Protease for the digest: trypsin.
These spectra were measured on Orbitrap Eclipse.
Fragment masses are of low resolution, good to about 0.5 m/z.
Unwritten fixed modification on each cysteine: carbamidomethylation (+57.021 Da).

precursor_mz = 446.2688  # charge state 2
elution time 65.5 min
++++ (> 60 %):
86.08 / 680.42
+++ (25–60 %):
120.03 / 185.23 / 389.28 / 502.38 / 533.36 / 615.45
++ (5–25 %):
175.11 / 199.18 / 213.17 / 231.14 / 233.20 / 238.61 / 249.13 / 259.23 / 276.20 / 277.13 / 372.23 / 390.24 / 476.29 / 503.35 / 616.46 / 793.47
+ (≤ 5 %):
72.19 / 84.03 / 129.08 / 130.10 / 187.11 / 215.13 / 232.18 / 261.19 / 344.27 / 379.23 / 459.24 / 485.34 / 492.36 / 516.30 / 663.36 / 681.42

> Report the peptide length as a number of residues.
7 amino acid residues.

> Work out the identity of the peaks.
immonium L/I 86.08 | immonium F 120.03 | y1 175.11 | a2 249.13 | b2-H2O or y2-NH3 259.23 | y2 276.20 | b2 277.13 | y3 389.28 | b3 390.24 | y4 502.38 | b4 503.35 | y5 615.45

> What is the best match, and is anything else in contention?
EFLLLTR (prob. 99%)